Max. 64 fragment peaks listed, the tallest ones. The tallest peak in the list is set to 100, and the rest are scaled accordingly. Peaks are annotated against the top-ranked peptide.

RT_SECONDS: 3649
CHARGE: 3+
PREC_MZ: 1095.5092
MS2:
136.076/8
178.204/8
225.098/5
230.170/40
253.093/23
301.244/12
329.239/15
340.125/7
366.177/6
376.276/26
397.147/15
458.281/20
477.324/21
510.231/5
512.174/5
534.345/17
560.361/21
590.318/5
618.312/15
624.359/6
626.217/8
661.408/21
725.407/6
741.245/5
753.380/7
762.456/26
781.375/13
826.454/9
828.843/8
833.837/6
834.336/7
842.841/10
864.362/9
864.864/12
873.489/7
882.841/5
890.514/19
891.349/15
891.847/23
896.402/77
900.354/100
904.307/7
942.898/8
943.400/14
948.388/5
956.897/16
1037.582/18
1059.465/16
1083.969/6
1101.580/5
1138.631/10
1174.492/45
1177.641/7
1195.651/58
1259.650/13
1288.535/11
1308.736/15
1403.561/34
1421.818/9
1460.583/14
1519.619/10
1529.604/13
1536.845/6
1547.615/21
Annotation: 136.076 Imm-Y, 225.098 internal SH, 230.170 cleaved tag, 253.093 internal HD, 301.244 a1, 329.239 b1, 340.125 internal SHD, 366.177 internal HDL, 376.276 y1, 397.147 internal DGSH, 458.281 b2, 477.324 y2, 560.361 y3-CH4SO, 590.318 a3, 618.312 b3, 624.359 y3, 661.408 y4-CH4SO, 725.407 y4, 753.380 a4, 762.456 y5-CH4SO, 781.375 b4, 826.454 y5, 833.837 b12-H2O(2+), 834.336 b12-H2O(2+) 13C, 842.841 b12(2+), 890.514 y6-CH4SO, 891.349 b13-H2O(2+), 891.847 b13-NH3(2+), 896.402 b5, 900.354 b13(2+), 948.388 b14-NH3(2+), 956.897 b14(2+), 1037.582 y7-CH4SO, 1059.465 b6, 1083.969 b17-NH3(2+), 1101.580 y7, 1138.631 y8-CH4SO, 1174.492 b7, 1195.651 y9-CH4SO, 1259.650 y9, 1288.535 b8, 1308.736 y10-CH4SO, 1403.561 b9, 1421.818 y11-CH4SO, 1460.583 b10, 1519.619 a11, 1529.604 b11-H2O, 1536.845 y12-CH4SO, 1547.615 b11
Likeliest peptide: [+229.1629]-VEC[+57.0215]YDYDNDGSHDLIGTFQTTM[+15.9949]TK[+229.1629]
Estimated confidence: 99%
Runners-up: none close
Mods: a TMT 6/10/11-plex tag on the N-terminus, carbamidomethylation on C3, oxidation on M22 and a TMT 6/10/11-plex tag on K24
Error: +0.1 ppm
Intensity explained: 88%
Bond coverage: 21 of 23

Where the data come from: Taxonomy: Mus musculus. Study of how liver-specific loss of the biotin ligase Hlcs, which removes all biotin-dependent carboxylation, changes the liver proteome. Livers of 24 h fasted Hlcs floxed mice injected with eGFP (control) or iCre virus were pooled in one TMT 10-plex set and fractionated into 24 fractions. Proteolytic enzyme: trypsin. Instrument used: Orbitrap Fusion Lumos. Fragmentation used: HCD.